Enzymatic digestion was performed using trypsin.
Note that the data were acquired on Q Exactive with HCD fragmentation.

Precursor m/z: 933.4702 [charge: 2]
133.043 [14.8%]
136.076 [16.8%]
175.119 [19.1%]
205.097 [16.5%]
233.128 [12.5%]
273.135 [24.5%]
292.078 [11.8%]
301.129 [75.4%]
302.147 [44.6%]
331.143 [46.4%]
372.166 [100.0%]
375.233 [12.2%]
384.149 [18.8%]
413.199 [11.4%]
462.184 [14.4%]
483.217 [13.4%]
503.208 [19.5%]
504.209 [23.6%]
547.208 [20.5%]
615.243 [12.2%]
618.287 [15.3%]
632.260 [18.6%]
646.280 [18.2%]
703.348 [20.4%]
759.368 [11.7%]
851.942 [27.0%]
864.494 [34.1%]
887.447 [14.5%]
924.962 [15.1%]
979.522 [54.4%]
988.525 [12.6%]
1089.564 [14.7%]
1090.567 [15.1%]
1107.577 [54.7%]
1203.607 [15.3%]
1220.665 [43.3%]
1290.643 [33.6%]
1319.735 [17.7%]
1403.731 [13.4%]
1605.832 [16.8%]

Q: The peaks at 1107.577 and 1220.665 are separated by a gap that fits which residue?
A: Subtraction gives 113.088, which matches the residue mass of leucine or isoleucine (L/I) (113.084).

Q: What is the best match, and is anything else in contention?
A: YPNGDVIQN(deam)GATFLSIR
ID confidence: firm, 99%
Could also be: -

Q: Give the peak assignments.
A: y10 1107.577 | y9 979.522 | y11 1220.665 | y8 864.494 | y16^2+ 851.942 | y1 175.119 | internal PNGD 384.149 | b6 646.280 | y12 1319.735 | Imm-Y 136.076 | y15 1605.832 | a6 618.287 | precursor-NH3^2+ 924.962 | y10-H2O iso1 1090.567 | y10-H2O 1089.564 | internal PNGDV 483.217 | a2 233.128 | y3 375.233 | b7 759.368

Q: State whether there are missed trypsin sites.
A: None were missed.

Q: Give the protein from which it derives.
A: Glycoside hydrolase family protein 48 (PSYICH_LOCUS14187, A0A9P0DCZ3), residues 575 to 591.